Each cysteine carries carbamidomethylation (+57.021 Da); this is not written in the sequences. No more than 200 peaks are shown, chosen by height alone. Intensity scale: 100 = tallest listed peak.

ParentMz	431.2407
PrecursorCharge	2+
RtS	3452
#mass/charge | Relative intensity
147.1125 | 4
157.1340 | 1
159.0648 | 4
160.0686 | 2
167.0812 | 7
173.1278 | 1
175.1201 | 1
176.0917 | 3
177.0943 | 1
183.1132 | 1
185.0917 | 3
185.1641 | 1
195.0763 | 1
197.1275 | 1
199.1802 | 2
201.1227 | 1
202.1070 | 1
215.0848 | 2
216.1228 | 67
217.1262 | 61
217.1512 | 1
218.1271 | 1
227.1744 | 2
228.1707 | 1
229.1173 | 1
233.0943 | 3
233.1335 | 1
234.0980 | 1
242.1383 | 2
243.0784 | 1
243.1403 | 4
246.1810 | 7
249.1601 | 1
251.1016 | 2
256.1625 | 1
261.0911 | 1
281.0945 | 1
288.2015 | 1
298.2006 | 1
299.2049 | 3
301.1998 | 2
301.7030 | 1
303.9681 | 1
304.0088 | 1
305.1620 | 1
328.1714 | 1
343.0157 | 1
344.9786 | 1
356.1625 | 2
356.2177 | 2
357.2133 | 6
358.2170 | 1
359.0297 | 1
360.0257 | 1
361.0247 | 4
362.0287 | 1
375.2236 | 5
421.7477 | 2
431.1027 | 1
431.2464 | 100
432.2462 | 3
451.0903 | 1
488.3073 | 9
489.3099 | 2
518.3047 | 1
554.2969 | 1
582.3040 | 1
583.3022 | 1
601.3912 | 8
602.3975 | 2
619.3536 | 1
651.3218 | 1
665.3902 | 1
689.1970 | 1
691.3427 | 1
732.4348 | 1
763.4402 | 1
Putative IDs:
1. EMLLEVK | 99%
Mods: none
Elemental formula: C38H68N8O12S
Theoretical neutral mass: 860.4677 Da
Share of listed intensity explained: 16%
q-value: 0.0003
Protein match: hexokinase (HK1, A0A3Q1M0F0)
Species: Bos taurus
Ions assigned:
y1 147.1125
y2 246.1810
y3 375.2236
y4 488.3073
y5 601.3912
y5++ 301.1998
y6 732.4348
b2 261.0911
y2-H2O 228.1707
y3-H2O 357.2133
b2-H2O 243.0784
b3-H2O 356.1625
a2 233.0943
int LLE 356.2177
int MLL 358.2170
a2 isotope 234.0980
y5++ isotope 301.7030
y4 isotope 489.3099
y5 isotope 602.3975

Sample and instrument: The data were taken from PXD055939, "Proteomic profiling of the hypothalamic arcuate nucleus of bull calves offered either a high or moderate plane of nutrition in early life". Origin (species): Bos taurus. Conditions of this sample: material: hypothalamic arcuate nucleus. The proteins had been digested by trypsin. The peptide ions were fragmented by HCD; the mass spectrometer was Q Exactive HF.